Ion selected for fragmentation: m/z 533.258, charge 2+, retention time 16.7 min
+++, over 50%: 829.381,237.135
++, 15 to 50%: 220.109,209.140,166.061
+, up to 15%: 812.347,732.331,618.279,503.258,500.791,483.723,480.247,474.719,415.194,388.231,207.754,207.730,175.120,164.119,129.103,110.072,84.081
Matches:
1. VHPNDDVNR, 99%
Modifications: none | Calculated monoisotopic mass: 1064.4999 Da | Intensity explained: 74% | Bonds covered: 7 of 8 | Residues whose order the peaks leave open: V7-N8
Interpreted peaks: {"H immonium": 110.072, "y1": 175.120, "a2": 209.140, "b2": 237.135, "y3": 388.231, "y7++": 415.194, "y8-H2O++": 474.719, "y8++": 483.723, "y4": 503.258, "y5": 618.279, "y6": 732.331, "y7-NH3": 812.347, "y7": 829.381}

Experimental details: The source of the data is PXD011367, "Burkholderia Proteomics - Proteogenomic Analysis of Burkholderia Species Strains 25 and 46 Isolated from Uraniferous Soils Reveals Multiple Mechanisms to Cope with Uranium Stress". Species: Burkholderia sp. H5.7(2011). Sample conditions: strain: SRS-46; genome: SAMN08567954; material: cells; treatment: untreated (no uranium); dose: 0 µM uranium; time: 1 day; medium: 4 M medium with 0.04% yeast extract. Proteolysis: trypsin. Spectra were acquired on Q Exactive.